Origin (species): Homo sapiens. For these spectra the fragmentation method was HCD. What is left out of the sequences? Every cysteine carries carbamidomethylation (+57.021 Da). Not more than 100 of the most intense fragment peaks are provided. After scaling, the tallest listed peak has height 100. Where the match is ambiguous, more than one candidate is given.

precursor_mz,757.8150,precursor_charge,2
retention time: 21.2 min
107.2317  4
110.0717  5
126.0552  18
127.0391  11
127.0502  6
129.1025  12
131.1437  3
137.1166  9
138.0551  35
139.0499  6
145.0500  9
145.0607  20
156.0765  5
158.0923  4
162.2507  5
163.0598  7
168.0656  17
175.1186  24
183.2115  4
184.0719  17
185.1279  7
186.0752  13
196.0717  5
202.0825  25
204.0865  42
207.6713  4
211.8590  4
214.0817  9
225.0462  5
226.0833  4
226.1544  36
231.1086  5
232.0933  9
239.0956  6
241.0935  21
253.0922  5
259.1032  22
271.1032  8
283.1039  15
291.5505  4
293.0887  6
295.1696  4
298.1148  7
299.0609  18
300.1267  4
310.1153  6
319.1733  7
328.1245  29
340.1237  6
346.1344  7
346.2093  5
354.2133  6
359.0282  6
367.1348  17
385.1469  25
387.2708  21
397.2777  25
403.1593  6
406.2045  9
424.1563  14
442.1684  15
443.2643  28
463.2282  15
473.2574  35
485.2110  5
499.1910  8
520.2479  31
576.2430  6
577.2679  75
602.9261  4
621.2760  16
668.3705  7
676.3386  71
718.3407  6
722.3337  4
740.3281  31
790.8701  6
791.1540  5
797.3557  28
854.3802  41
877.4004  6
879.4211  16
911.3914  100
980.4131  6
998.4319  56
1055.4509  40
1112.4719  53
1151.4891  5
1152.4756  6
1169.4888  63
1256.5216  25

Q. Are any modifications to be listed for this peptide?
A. The answer is no.

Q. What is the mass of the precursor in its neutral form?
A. 1513.615 Da = 2 × (m/z − 1.00728).

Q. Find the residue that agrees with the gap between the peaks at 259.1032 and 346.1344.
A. Observed difference: 87.0312. Matching residue: serine (S). Residue mass: 87.0320.

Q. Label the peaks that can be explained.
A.
int GS-H2O	127.05
int GS	145.06
y1-NH3	158.09
y1	175.12
b3-H2O	184.07
b3	202.08
int SGS-H2O	214.08
a4	231.11
int SGS	232.09
b4-H2O	241.09
b4	259.10
y3	319.17
b5-H2O	328.12
b5	346.13
b6-H2O	385.15
b6	403.16
y4	406.20
b7-H2O	442.17
y5	463.23
b8-H2O	499.19
y6	520.25
y15-H2O++	576.24
y7	577.27
y8-H2O	722.33
y8	740.33
y9	797.36
y10	854.38
y11	911.39
y12-H2O	980.41
y12	998.43
y13	1055.45
y14	1112.47
y15-H2O	1151.49
y15-NH3	1152.48
y15	1169.49
y16	1256.52

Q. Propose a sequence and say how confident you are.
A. GGSGSGGGSGGGYGGGSGSR
Confidence: 99%

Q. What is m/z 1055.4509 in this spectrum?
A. The ion observed at m/z 1055.4509 is y13. It represents the last 13 residues (GSGGGYGGGSGSR), charge 1+.

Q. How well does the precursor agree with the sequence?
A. With a calculated m/z of 757.8144, the error comes to +0.8 ppm.